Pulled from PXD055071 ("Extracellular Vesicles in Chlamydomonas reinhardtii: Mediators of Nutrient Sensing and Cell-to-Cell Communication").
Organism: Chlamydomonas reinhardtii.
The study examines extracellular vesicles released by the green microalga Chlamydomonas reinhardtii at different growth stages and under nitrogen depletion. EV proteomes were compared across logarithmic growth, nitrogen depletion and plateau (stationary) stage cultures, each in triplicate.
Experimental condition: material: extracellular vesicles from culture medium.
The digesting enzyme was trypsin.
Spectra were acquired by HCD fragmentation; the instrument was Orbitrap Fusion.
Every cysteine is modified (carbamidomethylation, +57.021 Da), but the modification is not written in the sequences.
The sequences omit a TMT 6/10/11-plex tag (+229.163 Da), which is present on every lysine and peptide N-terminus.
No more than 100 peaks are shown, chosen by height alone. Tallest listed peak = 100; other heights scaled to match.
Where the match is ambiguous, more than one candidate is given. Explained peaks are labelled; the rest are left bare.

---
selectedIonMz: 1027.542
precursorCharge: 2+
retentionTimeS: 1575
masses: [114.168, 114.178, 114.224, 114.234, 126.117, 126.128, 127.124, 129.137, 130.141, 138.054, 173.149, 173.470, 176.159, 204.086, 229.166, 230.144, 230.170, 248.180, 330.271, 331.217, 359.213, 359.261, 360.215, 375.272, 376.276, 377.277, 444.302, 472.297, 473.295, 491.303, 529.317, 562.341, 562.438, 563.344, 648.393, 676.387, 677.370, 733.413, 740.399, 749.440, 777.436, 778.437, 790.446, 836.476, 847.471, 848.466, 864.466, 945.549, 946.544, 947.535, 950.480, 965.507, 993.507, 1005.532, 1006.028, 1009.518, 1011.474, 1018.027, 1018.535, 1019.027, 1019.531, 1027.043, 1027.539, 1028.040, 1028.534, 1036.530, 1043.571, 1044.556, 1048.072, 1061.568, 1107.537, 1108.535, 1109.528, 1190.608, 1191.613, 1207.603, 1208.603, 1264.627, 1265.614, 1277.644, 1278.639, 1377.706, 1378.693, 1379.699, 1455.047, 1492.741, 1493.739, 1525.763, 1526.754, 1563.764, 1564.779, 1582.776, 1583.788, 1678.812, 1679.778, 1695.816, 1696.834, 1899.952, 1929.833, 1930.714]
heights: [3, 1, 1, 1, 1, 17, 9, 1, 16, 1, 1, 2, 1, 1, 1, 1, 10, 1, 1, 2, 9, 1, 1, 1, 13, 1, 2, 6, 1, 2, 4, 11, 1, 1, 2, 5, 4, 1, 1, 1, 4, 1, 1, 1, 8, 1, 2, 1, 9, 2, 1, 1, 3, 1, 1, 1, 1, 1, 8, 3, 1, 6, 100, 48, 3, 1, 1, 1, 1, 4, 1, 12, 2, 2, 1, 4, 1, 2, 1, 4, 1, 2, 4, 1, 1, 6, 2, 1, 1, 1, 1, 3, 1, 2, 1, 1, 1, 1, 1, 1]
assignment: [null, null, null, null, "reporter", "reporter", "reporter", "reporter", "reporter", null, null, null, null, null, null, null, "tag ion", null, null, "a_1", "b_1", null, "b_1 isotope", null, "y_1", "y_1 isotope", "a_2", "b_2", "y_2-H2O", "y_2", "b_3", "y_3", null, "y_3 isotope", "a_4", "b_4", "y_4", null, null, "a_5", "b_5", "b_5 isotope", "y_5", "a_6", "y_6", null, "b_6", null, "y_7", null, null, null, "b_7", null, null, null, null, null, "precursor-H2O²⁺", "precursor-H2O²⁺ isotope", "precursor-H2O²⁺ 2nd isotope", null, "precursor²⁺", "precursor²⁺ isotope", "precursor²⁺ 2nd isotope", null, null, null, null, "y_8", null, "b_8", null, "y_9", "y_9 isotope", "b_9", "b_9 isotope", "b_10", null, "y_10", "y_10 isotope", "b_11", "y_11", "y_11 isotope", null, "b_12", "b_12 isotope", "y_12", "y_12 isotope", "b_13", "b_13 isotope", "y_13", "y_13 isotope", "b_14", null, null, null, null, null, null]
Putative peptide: EIGFTSEDVGLDADK
How sure: 99%
Other possibilities: none found
Mods: only the fixed ones
Calculated mass: 2053.0621 Da
Explained intensity: 89%
Bonds covered: 14 of 14
Species: Chlamydomonas reinhardtii
Precursor neutral mass: 2053.069 Da
Residues the ladder does not order: none